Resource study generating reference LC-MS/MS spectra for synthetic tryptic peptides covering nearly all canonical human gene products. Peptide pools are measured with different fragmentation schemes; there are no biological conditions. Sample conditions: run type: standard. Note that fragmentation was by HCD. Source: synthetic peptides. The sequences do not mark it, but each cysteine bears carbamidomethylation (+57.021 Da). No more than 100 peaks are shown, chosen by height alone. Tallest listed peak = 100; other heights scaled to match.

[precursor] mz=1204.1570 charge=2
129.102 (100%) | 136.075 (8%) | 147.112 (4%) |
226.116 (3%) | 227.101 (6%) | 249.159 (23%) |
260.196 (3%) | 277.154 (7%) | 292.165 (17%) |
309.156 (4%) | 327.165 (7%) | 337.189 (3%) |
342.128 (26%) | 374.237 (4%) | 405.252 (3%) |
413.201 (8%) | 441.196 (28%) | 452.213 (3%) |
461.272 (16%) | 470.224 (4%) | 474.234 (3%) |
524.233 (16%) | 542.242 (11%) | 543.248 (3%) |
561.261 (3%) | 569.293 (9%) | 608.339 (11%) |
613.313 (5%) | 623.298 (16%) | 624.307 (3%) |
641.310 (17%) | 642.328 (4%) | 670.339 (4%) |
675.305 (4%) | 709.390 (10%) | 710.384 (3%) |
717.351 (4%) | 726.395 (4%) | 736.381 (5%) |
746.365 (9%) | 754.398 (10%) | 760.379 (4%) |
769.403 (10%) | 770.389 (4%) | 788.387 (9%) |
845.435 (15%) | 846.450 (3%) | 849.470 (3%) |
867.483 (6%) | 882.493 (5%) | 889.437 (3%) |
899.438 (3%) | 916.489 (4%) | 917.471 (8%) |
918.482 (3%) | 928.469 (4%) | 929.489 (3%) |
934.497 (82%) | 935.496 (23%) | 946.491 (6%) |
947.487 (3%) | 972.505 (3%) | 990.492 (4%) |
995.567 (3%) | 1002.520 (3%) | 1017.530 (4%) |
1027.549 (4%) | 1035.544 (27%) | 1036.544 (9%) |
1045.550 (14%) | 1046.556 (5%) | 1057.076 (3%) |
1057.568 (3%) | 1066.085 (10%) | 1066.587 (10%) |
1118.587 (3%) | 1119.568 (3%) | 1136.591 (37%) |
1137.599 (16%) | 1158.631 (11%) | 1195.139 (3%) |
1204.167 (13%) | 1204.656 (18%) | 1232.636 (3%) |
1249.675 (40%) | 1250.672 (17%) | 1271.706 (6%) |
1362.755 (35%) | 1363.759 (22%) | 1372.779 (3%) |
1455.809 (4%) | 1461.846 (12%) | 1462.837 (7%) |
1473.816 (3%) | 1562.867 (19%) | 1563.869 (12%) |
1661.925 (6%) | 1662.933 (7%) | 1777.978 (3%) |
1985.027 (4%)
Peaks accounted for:
m/z 147.112: y(1)
m/z 260.196: y(2)
m/z 374.237: y(3)
m/z 461.272: y(4)
m/z 608.339: y(5)
m/z 709.390: y(6)
m/z 934.497: y(8)
m/z 1035.544: y(9)
m/z 1136.591: y(10)
m/z 1249.675: y(11)
m/z 1362.755: y(12)
m/z 1461.846: y(13)
m/z 1562.867: y(14)
m/z 1661.925: y(15)
m/z 1066.085: y(19)^2
m/z 277.154: b(2)
m/z 405.252: b(3)
m/z 746.365: b(6)
m/z 845.435: b(7)
m/z 946.491: b(8)
m/z 1045.550: b(9)
m/z 1158.631: b(10)
m/z 1271.706: b(11)
m/z 1372.779: b(12)
m/z 1473.816: b(13)
m/z 1017.530: b(18)^2
m/z 129.102: y(1)-H2O
m/z 916.489: y(8)-H2O
m/z 917.471: y(8)-NH3
m/z 1118.587: y(10)-H2O
m/z 1119.568: y(10)-NH3
m/z 1232.636: y(11)-NH3
m/z 1985.027: y(18)-H2O
m/z 1057.076: y(19)-H2O^2
m/z 928.469: b(8)-H2O
m/z 1027.549: b(9)-H2O
m/z 1455.809: b(13)-H2O
m/z 249.159: a(2)
m/z 1195.139: p-H2O^2
m/z 226.116: internal PQ
m/z 227.101: internal PE
m/z 292.165: internal YK
m/z 309.156: internal TPQ-H2O
m/z 327.165: internal TPQ
m/z 342.128: internal PED
m/z 441.196: internal PEDV
m/z 470.224: internal KPED
m/z 474.234: internal PQTF
m/z 542.242: internal PEDVT
m/z 561.261: internal PQTFS
m/z 641.310: internal PEDVTV
m/z 675.305: internal PQTFSN
m/z 136.075: Imm-Y
m/z 543.248: internal PEDVT M+1
m/z 918.482: y(8)-NH3 M+1
m/z 935.496: y(8) M+1
m/z 947.487: b(8) M+1
m/z 1036.544: y(9) M+1
m/z 1046.556: b(9) M+1
m/z 1066.587: y(19)^2 M+1
m/z 1137.599: y(10) M+1
m/z 1250.672: y(11) M+1
m/z 1363.759: y(12) M+1
m/z 1563.869: y(14) M+1
m/z 1662.933: y(15) M+1
Ranking:
* LYKPEDVTVILTTPQTFSNIK, 99%
Mods: none; Molecular formula: C111H179N25O34; Explained intensity: 80%; Cleavages seen: 16 of 20; Precursor neutral mass: 2406.299 Da; Order not fixed by the main ion series: L1-Y2, P4-D6, P14-Q15